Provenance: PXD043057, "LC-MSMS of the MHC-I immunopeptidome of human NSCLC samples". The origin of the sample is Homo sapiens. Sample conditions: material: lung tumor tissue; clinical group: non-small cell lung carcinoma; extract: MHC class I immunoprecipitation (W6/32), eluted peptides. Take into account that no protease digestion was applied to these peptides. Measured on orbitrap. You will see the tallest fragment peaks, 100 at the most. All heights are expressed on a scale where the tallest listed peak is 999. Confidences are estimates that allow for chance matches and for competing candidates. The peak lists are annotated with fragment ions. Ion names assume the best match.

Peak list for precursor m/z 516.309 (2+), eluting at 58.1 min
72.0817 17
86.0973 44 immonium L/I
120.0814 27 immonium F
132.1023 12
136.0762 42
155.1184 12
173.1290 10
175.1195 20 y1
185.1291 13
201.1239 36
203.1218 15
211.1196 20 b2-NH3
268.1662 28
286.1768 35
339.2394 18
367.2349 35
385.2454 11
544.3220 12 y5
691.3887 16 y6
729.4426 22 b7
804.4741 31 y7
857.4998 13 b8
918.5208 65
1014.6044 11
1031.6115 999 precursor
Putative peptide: ARLFGLAQR
Match confidence: strong, 90%
Other candidates: none in contention
Elemental formula: C46H78N16O11
Monoisotopic mass: 1030.6036 Da
Intensity explained: 77%
Bonds covered: 5 of 8
Protein's organism: Homo sapiens